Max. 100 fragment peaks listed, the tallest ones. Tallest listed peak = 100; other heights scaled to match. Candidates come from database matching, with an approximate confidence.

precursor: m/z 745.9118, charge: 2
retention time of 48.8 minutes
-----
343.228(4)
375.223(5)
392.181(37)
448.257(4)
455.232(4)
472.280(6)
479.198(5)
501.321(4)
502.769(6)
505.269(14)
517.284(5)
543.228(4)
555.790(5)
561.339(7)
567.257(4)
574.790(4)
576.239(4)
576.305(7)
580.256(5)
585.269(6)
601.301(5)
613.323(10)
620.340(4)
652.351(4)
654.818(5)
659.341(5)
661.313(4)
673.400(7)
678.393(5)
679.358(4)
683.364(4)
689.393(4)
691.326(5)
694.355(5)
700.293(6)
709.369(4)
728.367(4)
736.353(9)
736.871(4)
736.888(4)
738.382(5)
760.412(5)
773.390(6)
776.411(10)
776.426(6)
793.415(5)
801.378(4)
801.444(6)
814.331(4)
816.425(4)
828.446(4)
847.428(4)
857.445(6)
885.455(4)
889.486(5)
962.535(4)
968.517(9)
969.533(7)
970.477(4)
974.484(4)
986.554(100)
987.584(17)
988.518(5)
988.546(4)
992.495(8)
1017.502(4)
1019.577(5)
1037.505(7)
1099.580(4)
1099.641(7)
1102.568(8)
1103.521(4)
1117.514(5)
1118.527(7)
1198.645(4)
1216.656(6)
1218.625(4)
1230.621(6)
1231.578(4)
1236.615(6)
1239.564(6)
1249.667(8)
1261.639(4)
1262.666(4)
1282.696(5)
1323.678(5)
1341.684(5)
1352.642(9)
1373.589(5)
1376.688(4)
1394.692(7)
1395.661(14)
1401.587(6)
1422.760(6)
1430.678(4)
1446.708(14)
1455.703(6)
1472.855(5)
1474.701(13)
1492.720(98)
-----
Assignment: VEYIPISISDLNK
Certainty: high
Close rivals: none
Error: +4.2 ppm; Intensity explained: 26%; Backbone bonds with an ion: 6 of 12; Stretches of unproven order: V1-Y3, S9-K13
Matched peaks:
  576.31 y5+
  689.39 y6+ +I
  776.41 y7+ +S
  889.49 y8+ +I
  986.55 y9+ +P
  1099.64 y10+ +I
  392.18 b3+ +VEY
  505.27 b4+ +I
  969.53 y9-NH3+
  1099.58 b10-H2O+
  613.32 PISISD internal

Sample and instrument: The analysed material came from Chryseobacterium nematophagum. Experimental condition: material: culture supernatant (secreted proteins); time: overnight culture; extract: TCA precipitation. The proteins had been digested by trypsin. Spectrometer: timsTOF HT.